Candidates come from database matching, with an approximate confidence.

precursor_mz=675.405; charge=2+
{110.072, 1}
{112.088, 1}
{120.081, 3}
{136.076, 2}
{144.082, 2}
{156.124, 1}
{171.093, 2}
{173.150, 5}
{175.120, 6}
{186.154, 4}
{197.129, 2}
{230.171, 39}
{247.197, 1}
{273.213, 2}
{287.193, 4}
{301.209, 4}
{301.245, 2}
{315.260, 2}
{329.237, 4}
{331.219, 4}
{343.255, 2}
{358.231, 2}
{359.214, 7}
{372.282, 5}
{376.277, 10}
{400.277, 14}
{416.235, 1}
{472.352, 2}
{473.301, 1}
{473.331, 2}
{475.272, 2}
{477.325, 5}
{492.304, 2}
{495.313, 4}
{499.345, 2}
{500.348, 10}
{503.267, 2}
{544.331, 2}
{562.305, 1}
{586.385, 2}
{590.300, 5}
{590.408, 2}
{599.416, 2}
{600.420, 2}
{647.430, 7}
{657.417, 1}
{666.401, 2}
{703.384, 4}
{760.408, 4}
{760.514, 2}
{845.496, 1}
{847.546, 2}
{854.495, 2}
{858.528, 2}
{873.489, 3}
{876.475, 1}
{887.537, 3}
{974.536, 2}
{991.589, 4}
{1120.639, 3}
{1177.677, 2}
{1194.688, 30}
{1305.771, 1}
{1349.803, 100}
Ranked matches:
* [+229.1629]-EGSSIGLTK[+229.1629]	99%
Calculated mass: 1348.7968 Da; Backbone bonds with an ion: 8 of 8; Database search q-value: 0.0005; From protein: D-alanine--D-alanine ligase (ddl, Q0K6M6); Observed mass: 1348.795 Da
Identified fragments:
376.277  y1
477.325  y2
590.408  y3
647.430  y4
760.514  y5
847.546  y6
359.214  b1
416.235  b2
503.267  b3
590.300  b4
703.384  b5
760.408  b6
873.489  b7
974.536  b8
331.219  a1
475.272  a3
562.305  a4
845.496  a7
666.401  precursor-H2O++
1349.803  precursor
230.171  cleaved tag

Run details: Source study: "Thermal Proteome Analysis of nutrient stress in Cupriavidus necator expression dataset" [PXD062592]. The origin of the sample is Cupriavidus necator H16. Protein cleavage by trypsin. Run on Q Exactive. Where isotope peaks gave a fragment's charge, it was converted to its singly charged m/z.